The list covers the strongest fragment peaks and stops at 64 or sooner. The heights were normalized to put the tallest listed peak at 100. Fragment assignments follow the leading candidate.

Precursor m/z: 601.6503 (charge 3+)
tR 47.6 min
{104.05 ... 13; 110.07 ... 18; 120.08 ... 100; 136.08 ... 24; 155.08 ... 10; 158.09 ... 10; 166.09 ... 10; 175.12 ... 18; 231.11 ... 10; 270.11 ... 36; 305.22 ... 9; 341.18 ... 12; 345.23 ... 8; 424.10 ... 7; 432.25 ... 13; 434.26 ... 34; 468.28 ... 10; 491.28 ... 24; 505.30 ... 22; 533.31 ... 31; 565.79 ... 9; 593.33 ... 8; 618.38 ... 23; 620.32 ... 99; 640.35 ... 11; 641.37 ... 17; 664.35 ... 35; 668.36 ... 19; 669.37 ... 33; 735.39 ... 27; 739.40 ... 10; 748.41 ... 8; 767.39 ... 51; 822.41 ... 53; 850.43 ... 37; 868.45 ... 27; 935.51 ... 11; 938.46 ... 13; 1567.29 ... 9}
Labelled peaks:
- 175.12: y1 +R
- 345.23: y3 +GI
- 432.25: y4 +S
- 533.31: y5 +T
- 664.35: y6 +M
- 735.39: y7 +A
- 822.41: y8 +S
- 935.51: y9 +L
- 434.26: b1 +[+304.2071]-E
- 491.28: b2 +G
- 620.32: b3 +E
- 767.39: b4 +F
- 868.45: b5 +T
- 158.09: y1-NH3
- 850.43: b5-H2O
- 739.40: a4
- 104.05: M immonium
- 120.08: F immonium
- 305.22: intact tag
Leading candidate: [+304.2071]-EGEFTLSAMTSGIR
Probability correct: 0.99
Mods: a TMTpro tag on the N-terminus | Theoretical neutral mass: 1801.9205 Da | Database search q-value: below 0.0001 | Residues whose order the peaks leave open: G12-I13

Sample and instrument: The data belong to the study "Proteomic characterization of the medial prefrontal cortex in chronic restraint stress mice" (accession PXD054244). Sample organism: Mus musculus. Sample conditions: material: medial prefrontal cortex. Enzyme: trypsin. For these measurements the instrument was Orbitrap Fusion Lumos.